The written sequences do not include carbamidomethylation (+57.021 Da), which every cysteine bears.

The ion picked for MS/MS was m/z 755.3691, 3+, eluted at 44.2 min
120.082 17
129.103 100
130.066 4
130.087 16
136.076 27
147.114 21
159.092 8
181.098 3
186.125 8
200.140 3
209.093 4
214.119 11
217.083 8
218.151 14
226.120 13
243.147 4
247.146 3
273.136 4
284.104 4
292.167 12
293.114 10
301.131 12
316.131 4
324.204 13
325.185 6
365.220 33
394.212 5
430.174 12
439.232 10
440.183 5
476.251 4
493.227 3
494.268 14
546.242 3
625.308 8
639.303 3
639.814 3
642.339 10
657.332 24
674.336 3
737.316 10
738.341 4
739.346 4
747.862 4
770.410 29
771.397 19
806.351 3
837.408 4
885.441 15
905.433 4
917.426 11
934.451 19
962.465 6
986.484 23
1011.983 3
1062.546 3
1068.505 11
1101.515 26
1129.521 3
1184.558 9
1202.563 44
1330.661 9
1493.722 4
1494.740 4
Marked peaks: 147.114 y1 | 218.151 y2 | 365.220 y3 | 494.268 y4 | 657.332 y5 | 770.410 y6 | 885.441 y7 | 986.484 y8 | 1101.515 y9 | 1202.563 y10 | 1330.661 y11 | 1493.722 y12 | 1068.505 y17(2+) | 243.147 b2 | 642.339 b5 | 934.451 b7 | 1062.546 b8 | 639.814 b10(2+) | 129.103 y1-H2O | 130.087 y1-NH3 | 200.140 y2-H2O | 476.251 y4-H2O | 1184.558 y10-H2O | 226.120 b2-NH3 | 324.204 b3-H2O | 325.185 b3-NH3 | 439.232 b4-NH3 | 625.308 b5-NH3 | 917.426 b7-NH3 | 739.346 b12-NH3(2+) | 186.125 int NV-CO | 214.119 int NV | 217.083 int TD | 273.136 int NW-CO | 292.167 int YK | 293.114 int EY | 301.131 int NW | 316.131 int WE | 430.174 int NWE | 440.183 int YEF | 120.082 immonium F | 136.076 immonium Y | 159.092 immonium W
Candidate: KNVNWEYKTDTDLYEFAK, probability 99%
Modified residues: none
Chemical formula: C104H150N24O33
Precursor error: +2.5 ppm
Matched intensity: 87%
Species: Homo sapiens
Neutral mass: 2263.085 Da

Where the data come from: The analysed material came from Homo sapiens. Fragmentation used: HCD.